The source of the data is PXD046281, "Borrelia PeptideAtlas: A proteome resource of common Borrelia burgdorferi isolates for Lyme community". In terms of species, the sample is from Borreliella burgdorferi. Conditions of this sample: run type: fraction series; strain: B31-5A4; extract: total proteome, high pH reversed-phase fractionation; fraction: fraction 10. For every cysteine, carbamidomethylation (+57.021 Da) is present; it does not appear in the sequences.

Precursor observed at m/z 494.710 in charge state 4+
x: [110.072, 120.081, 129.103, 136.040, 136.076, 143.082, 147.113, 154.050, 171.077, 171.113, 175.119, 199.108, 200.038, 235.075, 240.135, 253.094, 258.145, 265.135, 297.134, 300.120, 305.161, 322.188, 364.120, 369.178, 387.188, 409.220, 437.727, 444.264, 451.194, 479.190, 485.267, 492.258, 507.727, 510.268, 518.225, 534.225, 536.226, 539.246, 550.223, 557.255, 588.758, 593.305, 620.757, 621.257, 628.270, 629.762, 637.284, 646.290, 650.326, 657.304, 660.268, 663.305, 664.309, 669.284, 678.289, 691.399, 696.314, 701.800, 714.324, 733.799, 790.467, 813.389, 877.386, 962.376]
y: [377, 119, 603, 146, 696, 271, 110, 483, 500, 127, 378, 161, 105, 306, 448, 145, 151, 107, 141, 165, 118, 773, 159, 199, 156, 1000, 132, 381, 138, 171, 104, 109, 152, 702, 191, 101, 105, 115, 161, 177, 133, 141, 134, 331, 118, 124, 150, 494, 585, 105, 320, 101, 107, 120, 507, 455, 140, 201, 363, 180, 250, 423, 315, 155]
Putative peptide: SM[Oxidation]EKEPEDHYGM[Oxidation]TSFR
Est. probability: 0.99
PTMs: oxidation on M2 and oxidation on M12 | Molecular formula: C82H122N22O31S2 | Theoretical neutral mass: 1974.8088 Da | Matched intensity: 69% | Backbone bonds with an ion: 12 of 15 | Order not shown by the fragments: S1-M2, K4-E5, E7-D8
Marked peaks: imm H 110.072; imm F 120.081; imm Y 136.076; b2-CH4SO 171.077; y1 175.119; b2 235.075; int EK-H2O 240.135; int DH 253.094; int EK 258.145; b3-CH4SO 300.120; y2-NH3 305.161; y2 322.188; b3 364.120; int EKE-H2O 369.178; int EKE 387.188; y3 409.220; int PEDH 479.190; y4-H2O 492.258; y8²⁺ 507.727; y4 510.268; int M[Oxidation]EKE 534.225; b9²⁺ 550.223; b5-CH4SO 557.255; y5-CH4SO 593.305; y10-H2O²⁺ 620.757; b5 621.257; y10²⁺ 629.762; y11-CH4SO²⁺ 646.290; y6-CH4SO 650.326; y5 657.304; b11²⁺ 660.268; y11-H2O²⁺ 669.284; y11²⁺ 678.289; y6-H2O 696.314; y6 714.324; y7-CH4SO 813.389; y7 877.386; b8 962.376